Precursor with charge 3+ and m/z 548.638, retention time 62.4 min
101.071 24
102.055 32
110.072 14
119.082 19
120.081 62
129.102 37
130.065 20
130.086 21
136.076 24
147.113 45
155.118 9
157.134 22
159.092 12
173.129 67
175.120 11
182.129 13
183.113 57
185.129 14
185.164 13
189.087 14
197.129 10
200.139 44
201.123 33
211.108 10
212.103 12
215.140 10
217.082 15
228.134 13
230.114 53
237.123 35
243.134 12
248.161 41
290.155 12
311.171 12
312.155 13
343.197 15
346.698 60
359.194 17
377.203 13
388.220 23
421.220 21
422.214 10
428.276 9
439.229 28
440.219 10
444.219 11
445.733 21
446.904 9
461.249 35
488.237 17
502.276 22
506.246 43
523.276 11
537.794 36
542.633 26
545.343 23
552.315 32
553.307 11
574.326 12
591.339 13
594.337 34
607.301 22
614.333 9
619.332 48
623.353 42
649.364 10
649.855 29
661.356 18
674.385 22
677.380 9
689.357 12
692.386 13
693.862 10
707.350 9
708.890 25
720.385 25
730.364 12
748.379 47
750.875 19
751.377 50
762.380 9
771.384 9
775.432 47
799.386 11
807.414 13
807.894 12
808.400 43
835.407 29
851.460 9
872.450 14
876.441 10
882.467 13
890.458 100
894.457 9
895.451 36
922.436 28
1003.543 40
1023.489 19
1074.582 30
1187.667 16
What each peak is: 101.071 -> a1, 102.055 -> immonium E, 129.102 -> y1-H2O, 130.086 -> y1-NH3, 147.113 -> y1, 200.139 -> a2, 211.108 -> b2-NH3, 228.134 -> b2, 311.171 -> b3-H2O, 312.155 -> b3-NH3, 343.197 -> internal-TQL, 388.220 -> y6++, 439.229 -> b4-H2O, 440.219 -> b4-NH3, 445.733 -> y7++, 502.276 -> y8++, 537.794 -> y9++, 542.633 -> precursor-H2O+++, 545.343 -> y4, 552.315 -> b5-H2O, 594.337 -> y10++, 623.353 -> b6-H2O, 649.364 -> y11-H2O++, 649.855 -> y11-NH3++, 674.385 -> y5, 708.890 -> y12++, 775.432 -> y6, 851.460 -> b8-H2O, 872.450 -> y7-H2O, 890.458 -> y7, 1003.543 -> y8, 1074.582 -> y9, 1187.667 -> y10
Peptide: QVTQLAIDTEERLK (99%)
Mods: none; Protein's organism: Mus musculus; Neutral mass: 1642.892 Da

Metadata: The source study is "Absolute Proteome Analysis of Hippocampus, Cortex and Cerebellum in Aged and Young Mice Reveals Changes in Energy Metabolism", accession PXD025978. Sample source (organism): Mus musculus. Sample details: strain: C57BL/10J; extract: SDS lysate, MED FASP LysC and trypsin digest. The protein sample was treated with trypsin for digestion. The mass spectrometer used was Q Exactive HF, with HCD as the fragmentation method.